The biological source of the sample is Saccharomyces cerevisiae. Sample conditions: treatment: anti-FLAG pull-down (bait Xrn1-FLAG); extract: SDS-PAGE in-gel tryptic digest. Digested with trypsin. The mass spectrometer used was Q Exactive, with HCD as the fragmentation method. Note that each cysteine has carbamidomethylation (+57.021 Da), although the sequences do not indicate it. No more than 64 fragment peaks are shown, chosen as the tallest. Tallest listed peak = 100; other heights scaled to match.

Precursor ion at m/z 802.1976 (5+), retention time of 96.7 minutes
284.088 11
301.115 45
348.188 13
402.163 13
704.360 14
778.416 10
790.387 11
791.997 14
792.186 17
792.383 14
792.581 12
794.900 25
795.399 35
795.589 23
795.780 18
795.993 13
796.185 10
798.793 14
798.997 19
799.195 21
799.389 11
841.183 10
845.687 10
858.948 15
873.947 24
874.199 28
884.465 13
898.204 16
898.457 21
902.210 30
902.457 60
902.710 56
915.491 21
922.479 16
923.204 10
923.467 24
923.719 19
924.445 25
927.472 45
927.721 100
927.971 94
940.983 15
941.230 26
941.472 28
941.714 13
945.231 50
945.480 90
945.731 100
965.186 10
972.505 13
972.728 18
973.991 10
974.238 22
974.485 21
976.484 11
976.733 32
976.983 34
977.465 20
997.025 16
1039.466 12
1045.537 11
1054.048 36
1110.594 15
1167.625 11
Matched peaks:
284.088	b3-NH3
301.115	b3
348.188	y3
402.163	b4
704.360	y6
778.416	y20^3
794.900	y14^2
795.399	y14^2+i
798.793	precursor-NH3^5
798.997	precursor-NH3^5+i
799.195	precursor-NH3^5+2i
799.389	precursor-NH3^5+3i
858.948	y15^2
915.491	y16^2
924.445	y8
997.025	y17^2
1039.466	y9
1045.537	y18-NH3^2
1054.048	y18^2
1110.594	y19^2
Proposed peptide: NDATNNQELDKNSTELLNYLKPKPLNDGYENISNK, good
Theoretical neutral mass: 4005.9556 Da
Precursor error: -1.0 ppm
Bond coverage: 13 of 34
Protein match: m7GpppN-mRNA hydrolase (DCP2, P53550)
Residues: 857-891
Order not fixed by the main ion series: N1-A3, N5-E15, P22-N26, G28-Y29, E30-I32, S33-K35